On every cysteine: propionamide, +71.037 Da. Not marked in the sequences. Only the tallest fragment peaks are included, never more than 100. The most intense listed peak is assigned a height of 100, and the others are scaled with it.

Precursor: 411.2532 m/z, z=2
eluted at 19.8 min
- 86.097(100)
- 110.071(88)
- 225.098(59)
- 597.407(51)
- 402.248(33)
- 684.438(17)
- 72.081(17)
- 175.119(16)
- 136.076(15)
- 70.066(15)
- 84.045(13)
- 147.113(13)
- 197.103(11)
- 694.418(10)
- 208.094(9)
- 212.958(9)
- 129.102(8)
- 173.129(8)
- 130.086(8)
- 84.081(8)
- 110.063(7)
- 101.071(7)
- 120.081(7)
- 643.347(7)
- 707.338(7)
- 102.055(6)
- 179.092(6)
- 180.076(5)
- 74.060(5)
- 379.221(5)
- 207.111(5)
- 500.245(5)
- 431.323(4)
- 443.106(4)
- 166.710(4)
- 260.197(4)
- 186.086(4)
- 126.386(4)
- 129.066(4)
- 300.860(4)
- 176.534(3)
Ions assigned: 175.119 = y1; 597.407 = y5; 684.438 = y6; 225.098 = b2; 197.103 = a2; 402.248 = precursor-H2O(2+); 70.066 = P immonium; 72.081 = V immonium; 86.097 = L/I immonium; 110.071 = H immonium
Suggested sequence: HSPVLLR
Confidence in the match: moderate

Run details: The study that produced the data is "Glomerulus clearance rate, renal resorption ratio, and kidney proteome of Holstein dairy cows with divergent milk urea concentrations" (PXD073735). Taxon: Bos taurus. Experimental condition: strain: German Holstein; material: kidney cortex and medulla; medium: total mixed ration, 15% crude protein. Proteolysis: trypsin. Spectrometer: Q Exactive HF.